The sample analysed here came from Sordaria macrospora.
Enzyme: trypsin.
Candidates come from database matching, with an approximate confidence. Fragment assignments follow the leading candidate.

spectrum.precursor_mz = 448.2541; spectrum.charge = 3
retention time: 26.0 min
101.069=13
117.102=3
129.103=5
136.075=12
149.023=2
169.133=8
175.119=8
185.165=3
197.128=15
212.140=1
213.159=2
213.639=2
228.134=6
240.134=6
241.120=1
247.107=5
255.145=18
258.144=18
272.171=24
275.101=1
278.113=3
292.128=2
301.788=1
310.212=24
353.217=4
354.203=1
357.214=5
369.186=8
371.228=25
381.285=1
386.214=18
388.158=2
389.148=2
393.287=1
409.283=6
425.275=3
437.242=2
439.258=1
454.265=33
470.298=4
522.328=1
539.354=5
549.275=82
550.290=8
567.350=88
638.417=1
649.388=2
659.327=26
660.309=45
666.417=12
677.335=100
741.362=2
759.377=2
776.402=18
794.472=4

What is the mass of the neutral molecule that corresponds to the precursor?
Subtract 1.00728 from the m/z and multiply the result by 3: 1341.740 Da.

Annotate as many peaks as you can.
[(175.119, "y1 +R"), (272.171, "y2 +P"), (386.214, "y3 +N"), (549.275, "y4 +Y"), (677.335, "y5 +Q"), (776.402, "y6 +V"), (258.144, "b2 +KE"), (454.265, "b4 +PV"), (567.350, "b5 +L"), (666.417, "b6 +V"), (794.472, "b7 +Q"), (255.145, "y2-NH3"), (369.186, "y3-NH3"), (660.309, "y5-NH3"), (759.377, "y6-NH3"), (240.134, "b2-H2O"), (241.120, "b2-NH3"), (437.242, "b4-NH3"), (649.388, "b6-NH3"), (539.354, "a5"), (638.417, "a6"), (169.133, "internal-PV-CO"), (185.165, "internal-VL-CO"), (197.128, "internal-PV"), (213.159, "internal-VL"), (228.134, "internal-VQ"), (278.113, "internal-YN"), (292.128, "internal-QY"), (310.212, "internal-PVL"), (409.283, "internal-PVLV"), (136.075, "immonium Y")]

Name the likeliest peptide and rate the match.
{"KEPVLVQYNPR": 0.99}

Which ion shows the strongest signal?
It is y5 at m/z 677.335: the last 5 residues (QYNPR), charge 1+.

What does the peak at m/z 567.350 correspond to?
m/z 567.350: b5, the first 5 residues (KEPVL), charge 1+.